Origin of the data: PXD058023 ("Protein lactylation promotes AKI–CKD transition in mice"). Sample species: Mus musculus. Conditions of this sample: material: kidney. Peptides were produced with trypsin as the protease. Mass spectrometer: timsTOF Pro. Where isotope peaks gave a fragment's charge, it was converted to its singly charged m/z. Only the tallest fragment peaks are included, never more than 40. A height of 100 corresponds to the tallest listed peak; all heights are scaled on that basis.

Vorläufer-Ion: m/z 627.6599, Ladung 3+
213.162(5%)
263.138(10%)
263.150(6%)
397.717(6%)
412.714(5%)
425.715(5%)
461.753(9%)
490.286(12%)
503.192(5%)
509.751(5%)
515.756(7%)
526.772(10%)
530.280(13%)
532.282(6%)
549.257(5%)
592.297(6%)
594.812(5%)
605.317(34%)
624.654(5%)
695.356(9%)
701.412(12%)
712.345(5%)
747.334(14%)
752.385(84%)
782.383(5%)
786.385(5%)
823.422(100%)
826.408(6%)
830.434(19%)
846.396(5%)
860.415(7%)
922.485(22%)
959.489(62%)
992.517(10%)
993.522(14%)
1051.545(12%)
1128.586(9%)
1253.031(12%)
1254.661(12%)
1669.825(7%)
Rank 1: VLVGANFEEVAFDEK(+86.04)K (very weak, 35%)
Measured neutral mass: 1879.958 Da
Matched peaks: b2 (213.16), y7 2+ (461.75), y3 (490.29), y4 (605.32), y11-H2O 2+ (712.35), y5 (752.39), y6 (823.42), y14-NH3 2+ (826.41), b8 (830.43), y7 (922.49), b9 (959.49), y8 (1051.55)